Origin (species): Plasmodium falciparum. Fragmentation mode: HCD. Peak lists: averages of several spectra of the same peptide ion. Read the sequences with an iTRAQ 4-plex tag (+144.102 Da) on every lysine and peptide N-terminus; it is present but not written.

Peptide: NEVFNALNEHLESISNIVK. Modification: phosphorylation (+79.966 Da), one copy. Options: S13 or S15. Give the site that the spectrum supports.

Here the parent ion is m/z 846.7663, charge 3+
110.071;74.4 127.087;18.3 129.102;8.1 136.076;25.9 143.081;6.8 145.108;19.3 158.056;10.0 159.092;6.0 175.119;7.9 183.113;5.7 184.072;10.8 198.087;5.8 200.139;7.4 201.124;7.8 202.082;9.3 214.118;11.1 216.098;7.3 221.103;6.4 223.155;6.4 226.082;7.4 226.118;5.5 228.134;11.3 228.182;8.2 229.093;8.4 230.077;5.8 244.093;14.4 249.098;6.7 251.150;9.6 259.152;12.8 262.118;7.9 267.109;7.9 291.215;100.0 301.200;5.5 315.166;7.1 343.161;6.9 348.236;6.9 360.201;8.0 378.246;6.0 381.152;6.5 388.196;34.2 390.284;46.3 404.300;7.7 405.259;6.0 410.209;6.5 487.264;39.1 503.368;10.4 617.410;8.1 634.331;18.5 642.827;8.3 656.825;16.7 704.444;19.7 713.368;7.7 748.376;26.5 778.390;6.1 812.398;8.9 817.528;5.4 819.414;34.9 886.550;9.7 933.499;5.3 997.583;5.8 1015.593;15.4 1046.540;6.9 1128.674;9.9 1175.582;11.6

Site: S13. Peptide: NEVFNALNEHLES[Phospho]ISNIVK. y5+ at 704.444 and y6+ at 817.528 will fit S13 but will not fit S15.

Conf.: secure
Matched peaks: y1+ 291.215, y2+ 390.284, y3+ 503.368, y4+ 617.410, y5+ 704.444, y6+ 817.528, b1+ 259.152, b2+ 388.196, b3+ 487.264, b4+ 634.331, b5+ 748.376, b6+ 819.414, b8+ 1046.540, b9+ 1175.582, b10++ 656.825, b11++ 713.368, y7-H3PO4+ 886.550, y8-H3PO4+ 1015.593, y9-H3PO4+ 1128.674, b13-H3PO4++ 812.398, a2+ 360.201, IS-H2O internal 183.113, SN-H2O internal 184.072, LN-CO internal 200.139, IS internal 201.124, SN internal 202.082, NE-CO internal 216.098, HL-CO internal 223.155, NE-H2O internal 226.082, LN internal 228.134, NE internal 244.093, EH-H2O internal 249.098, HL internal 251.150, FN internal 262.118, EH internal 267.109, ISN internal 315.166, NEH internal 381.152, imm. H 110.071, intact tag 145.108